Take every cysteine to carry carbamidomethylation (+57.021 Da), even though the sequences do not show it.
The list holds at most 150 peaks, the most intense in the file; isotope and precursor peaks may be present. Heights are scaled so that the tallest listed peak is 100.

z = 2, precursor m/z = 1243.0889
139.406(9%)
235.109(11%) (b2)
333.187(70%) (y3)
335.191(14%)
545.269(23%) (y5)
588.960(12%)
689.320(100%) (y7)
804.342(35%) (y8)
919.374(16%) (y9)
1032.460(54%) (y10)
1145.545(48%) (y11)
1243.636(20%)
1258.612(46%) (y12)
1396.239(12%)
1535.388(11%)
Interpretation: SFSESGINYEIIIIDDGSPDGTR
Confidence: strong, 90%
Other candidates: n/a
Calculated mass: 2484.1656 Da | Precursor error: -1.0 ppm | Measured neutral mass: 2484.163 Da | Stretches of unproven order: S1-F2, S3-I11, G17-S18, P19-D20, G21-R23

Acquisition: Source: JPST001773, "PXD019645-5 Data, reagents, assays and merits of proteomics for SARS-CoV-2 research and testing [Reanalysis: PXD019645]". The proteins were cleaved with trypsin. Source instrument: Orbitrap Fusion Lumos.